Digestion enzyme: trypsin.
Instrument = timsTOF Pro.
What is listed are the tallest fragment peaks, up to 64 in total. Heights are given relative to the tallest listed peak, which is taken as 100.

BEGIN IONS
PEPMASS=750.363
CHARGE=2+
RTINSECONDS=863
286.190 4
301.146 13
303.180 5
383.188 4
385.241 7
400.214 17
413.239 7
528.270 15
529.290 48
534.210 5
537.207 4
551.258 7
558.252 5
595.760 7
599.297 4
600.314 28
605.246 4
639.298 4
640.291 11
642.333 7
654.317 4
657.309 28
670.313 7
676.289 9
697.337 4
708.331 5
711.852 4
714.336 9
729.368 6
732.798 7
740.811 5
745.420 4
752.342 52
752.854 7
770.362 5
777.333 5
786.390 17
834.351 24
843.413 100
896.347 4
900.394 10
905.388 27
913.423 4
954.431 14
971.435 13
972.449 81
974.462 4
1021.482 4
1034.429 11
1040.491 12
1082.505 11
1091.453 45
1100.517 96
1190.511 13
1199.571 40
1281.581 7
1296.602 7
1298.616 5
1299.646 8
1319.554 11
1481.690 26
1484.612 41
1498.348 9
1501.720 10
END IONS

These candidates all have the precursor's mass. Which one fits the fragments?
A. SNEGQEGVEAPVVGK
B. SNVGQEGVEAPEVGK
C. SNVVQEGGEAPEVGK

Candidate C, SNVVQEGGEAPEVGK. Counting the matched b and y ions gives 1 for A, 7 for B and 15 for C.

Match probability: 0.99
Ion assignments:
301.15: b3
383.19: b4-17
400.21: b4
528.27: b5
529.29: y5
639.30: b6-18
640.29: b6-17
657.31: b6
714.34: b7
729.37: y7
786.39: y8
843.41: y9
900.39: b9
954.43: y10-18
971.44: b10
972.45: y10
1082.51: y11-18
1100.52: y11
1199.57: y12
1296.60: b13